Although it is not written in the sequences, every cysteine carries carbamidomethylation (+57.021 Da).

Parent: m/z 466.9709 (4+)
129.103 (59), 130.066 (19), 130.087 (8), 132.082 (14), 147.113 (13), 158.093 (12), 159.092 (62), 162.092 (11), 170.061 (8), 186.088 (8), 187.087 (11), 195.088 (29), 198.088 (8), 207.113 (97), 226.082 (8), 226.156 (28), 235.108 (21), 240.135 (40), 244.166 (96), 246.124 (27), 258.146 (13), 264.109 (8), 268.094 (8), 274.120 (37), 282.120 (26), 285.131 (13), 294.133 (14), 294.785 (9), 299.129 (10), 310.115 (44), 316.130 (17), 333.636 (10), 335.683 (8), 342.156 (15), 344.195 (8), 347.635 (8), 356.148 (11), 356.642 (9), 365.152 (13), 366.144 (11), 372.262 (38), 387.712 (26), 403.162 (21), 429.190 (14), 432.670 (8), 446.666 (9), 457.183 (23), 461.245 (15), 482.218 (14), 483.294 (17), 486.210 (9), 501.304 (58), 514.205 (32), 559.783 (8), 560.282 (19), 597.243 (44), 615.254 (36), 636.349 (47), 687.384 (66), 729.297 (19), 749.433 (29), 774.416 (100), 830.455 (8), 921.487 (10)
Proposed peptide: N(deam)GHFGTNQSFSWEKPK
Certainty: 98%
Mods: deamidation on N1
Elemental formula: C84H117N23O26
Calculated mass: 1863.8540 Da
Matched intensity: 80%
Bonds covered: 12 of 15
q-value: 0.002
Organism: Gibberella zeae
Precursor neutral mass: 1863.854 Da
Order taken from the database: N1-H3, Q8-S9
Interpreted peaks:
129.10	y1-H2O
130.09	y1-NH3
147.11	y1
159.09	imm(W)
195.09	int GH
207.11	int SF-CO
226.16	y2-H2O
235.11	int SF
240.14	int EK-H2O
244.17	y2
246.12	int SW-CO
258.15	int EK
274.12	int SW
282.12	a3
310.12	b3
316.13	int WE
335.68	y5-NH3++
342.16	int GHF
344.20	y5++
356.15	b7-H2O++
356.64	b7-NH3++
365.15	b7++
372.26	y3
387.71	y6++
403.16	int SWE
429.19	a4
457.18	b4
461.25	y7++
483.29	y4-H2O
486.21	a5
501.30	y4
514.21	b5
559.78	y9-H2O++
560.28	y9-NH3++
597.24	b6-H2O
615.25	b6
687.38	y5
729.30	b7
774.42	y6
921.49	y7

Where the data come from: Organism: Fusarium graminearum. Sample details: extract: stress granule-enriched fraction. The protease used was trypsin. Acquisition was done on Q Exactive.